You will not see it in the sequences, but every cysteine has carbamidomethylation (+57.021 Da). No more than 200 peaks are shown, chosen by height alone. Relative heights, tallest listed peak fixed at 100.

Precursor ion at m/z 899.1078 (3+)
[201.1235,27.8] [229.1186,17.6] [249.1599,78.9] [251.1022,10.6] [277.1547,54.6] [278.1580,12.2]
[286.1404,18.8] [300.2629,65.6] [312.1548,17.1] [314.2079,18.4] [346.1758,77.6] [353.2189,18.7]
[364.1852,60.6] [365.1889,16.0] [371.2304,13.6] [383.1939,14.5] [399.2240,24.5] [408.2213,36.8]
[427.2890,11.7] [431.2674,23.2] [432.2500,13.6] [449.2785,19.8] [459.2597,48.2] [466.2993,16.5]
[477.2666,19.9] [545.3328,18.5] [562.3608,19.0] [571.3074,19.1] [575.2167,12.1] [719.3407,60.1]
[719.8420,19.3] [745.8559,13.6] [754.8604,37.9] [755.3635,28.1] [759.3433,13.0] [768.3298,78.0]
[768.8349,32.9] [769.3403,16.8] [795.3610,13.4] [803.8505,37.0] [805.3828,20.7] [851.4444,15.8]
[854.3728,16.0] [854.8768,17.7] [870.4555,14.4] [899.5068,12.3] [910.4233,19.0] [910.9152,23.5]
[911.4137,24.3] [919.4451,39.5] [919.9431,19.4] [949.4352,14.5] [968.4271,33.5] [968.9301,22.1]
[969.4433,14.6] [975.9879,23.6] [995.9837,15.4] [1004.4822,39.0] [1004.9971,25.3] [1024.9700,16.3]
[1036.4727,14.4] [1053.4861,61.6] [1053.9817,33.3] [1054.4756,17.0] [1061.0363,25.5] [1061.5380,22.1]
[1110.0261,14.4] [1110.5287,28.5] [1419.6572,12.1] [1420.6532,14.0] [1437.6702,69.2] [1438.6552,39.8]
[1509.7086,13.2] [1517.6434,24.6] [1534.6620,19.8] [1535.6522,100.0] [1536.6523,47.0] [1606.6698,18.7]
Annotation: 1535.65 [y13], 249.16 [a2], 768.33 [y13 2+], 346.18 [b3-H2O], 1437.67 [y13-H3PO4], 1053.49 [y19 2+], 364.19 [b3], 719.34 [y13-H3PO4 2+], 277.15 [b2], 459.26 [b4-H2O], 1536.65 [y13 isotope], 919.45 [y17-H3PO4 2+], 1004.48 [y19-H3PO4 2+], 754.86 [y14-H3PO4 2+], 803.85 [y14 2+], 408.22 [y3], 968.43 [y17 2+], 1053.98 [y19 2+ isotope], 768.83 [y13 2+ isotope], 1110.53 [y20 2+ isotope], 755.36 [y14-H3PO4 2+ isotope], 201.12 [int SL], 1061.04 [b20 2+], 1517.64 [y13-H2O], 399.22 [int LGID], 911.41 [y16 2+ isotope], 975.99 [y18-H3PO4 2+], 910.92 [y16 2+], 968.93 [y17 2+ isotope], 1061.54 [b20 2+ isotope], 805.38 [y15-H3PO4 2+], 477.27 [b4], 449.28 [a4], 919.94 [y17-H3PO4 2+ isotope], 719.84 [y13-H3PO4 2+ isotope], 286.14 [int GID], 1606.67 [y14], 314.21 [int SLL], 854.88 [y15 2+ isotope], 229.12 [int ID], 1054.48 [y19 2+ 2nd isotope], 769.34 [y13 2+ 2nd isotope], 1024.97 [y18 2+], 365.19 [b3 isotope], 854.37 [y15 2+], 851.44 [y7-H3PO4], 1110.03 [y20 2+], 371.23 [int SLLG], 278.16 [b2 isotope], 575.22 [y4], 251.10 [int YS]
Sequence: LYSLLGIDLTAPSNNSSPR(+6)DS(ph)PCK(+4) (prob. 0.65); LYSLLGIDLTAPSNNSS(ph)PR(+6)DSPCK(+4) (prob. 0.25); LYSLLGIDLTAPSNNS(ph)SPR(+6)DSPCK(+4) (prob. 0.10)
Organism: Homo sapiens; Neutral mass: 2694.302 Da

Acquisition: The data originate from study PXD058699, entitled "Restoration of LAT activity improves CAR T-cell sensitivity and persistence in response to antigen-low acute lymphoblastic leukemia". Sample species: Homo sapiens. Sample details: strain: Jurkat (CD22BBz CAR clone) co-incubated with NALM6; material: cells; time: 15 min co-incubation; extract: phosphopeptides (TiO2 and Fe-NTA enrichment); fraction: high pH fraction 5. Enzymatic digestion was performed using trypsin. Precursors were fragmented using HCD; instrument: Q Exactive HF-X.